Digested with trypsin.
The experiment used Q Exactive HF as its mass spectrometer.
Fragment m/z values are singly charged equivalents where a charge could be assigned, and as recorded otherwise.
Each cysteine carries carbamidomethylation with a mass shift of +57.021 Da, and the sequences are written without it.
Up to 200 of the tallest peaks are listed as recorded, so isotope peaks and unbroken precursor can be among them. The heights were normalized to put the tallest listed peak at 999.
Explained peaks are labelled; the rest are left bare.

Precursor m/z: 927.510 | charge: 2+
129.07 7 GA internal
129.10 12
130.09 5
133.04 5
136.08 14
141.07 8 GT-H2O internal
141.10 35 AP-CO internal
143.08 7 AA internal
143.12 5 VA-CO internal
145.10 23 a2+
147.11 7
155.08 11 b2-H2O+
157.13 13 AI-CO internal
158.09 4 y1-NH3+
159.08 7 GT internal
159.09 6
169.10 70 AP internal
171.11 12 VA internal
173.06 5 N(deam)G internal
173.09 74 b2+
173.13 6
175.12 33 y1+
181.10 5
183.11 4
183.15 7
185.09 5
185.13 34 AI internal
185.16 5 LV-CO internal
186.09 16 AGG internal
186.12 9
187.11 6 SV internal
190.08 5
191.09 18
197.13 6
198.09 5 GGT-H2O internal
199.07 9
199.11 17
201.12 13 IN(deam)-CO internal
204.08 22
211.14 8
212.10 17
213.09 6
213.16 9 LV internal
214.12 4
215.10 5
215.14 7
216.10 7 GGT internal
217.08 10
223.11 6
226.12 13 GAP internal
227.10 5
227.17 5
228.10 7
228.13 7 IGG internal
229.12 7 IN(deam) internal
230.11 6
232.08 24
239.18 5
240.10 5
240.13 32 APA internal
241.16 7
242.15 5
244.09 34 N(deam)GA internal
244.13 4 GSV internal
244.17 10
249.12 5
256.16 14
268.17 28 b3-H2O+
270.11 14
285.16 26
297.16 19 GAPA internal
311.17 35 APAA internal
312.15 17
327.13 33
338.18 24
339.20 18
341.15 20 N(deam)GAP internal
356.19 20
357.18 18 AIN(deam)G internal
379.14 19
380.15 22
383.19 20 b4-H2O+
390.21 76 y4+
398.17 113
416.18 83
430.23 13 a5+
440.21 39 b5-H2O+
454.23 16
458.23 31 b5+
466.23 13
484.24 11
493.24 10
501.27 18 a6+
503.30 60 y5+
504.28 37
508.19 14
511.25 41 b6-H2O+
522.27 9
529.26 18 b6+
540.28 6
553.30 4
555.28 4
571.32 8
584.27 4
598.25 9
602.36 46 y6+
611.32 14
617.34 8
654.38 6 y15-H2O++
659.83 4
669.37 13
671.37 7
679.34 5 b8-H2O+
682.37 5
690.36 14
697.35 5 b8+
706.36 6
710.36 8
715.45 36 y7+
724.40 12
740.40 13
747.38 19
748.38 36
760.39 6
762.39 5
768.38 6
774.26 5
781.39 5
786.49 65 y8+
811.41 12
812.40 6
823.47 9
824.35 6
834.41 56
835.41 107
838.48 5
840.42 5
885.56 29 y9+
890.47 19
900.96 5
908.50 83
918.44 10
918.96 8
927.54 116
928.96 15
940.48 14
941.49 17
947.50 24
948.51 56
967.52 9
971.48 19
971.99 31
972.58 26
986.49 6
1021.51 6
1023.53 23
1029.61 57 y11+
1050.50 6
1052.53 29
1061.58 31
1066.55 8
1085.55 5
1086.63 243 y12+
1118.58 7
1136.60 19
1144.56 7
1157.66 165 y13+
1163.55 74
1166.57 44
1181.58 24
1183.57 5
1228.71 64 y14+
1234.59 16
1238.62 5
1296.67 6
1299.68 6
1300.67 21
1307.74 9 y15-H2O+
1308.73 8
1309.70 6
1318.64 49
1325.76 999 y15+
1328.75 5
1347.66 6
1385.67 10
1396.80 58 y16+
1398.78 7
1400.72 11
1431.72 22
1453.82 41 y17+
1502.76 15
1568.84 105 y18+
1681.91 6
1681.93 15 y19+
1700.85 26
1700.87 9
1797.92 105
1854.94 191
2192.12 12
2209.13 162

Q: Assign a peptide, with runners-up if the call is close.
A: TAIN(deam)GAPAAGGSVALVIGGTR
Chance of being right: 99%

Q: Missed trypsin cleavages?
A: Zero missed sites.

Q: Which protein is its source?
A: Enoyl-[acyl-carrier-protein] reductase (NADPH) FabL (fabL1, A0ABY3YTR7), residues 2 to 22.

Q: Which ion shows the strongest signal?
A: The signal at m/z 1325.76 is annotated y15+: the last 15 residues (PAAGGSVALVIGGTR), charge 1+.